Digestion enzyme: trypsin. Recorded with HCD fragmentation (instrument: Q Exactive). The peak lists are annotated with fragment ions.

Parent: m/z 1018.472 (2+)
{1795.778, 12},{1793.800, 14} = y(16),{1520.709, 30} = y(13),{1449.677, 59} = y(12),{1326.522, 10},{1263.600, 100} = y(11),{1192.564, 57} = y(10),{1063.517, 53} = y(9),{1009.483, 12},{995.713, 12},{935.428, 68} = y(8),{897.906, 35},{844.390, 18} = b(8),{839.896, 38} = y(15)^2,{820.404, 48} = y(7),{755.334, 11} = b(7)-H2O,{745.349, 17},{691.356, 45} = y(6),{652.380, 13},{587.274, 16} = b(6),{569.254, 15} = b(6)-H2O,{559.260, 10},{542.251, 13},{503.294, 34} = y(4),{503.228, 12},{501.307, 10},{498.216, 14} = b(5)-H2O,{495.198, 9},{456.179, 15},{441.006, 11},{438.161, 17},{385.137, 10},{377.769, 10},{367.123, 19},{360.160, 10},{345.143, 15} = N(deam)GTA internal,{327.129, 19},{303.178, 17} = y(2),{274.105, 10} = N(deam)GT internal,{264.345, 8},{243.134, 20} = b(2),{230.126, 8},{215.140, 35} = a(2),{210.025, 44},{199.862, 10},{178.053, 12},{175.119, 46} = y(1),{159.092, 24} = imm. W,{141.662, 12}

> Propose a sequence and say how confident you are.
{"LEN(deam)GTAWAEKDEGMSLQR": "secure, 99%"}

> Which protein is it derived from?
Uncharacterized protein (LtaPh_1912651, A0A640KEC3, Leishmania tarentolae), residues 758 to 775.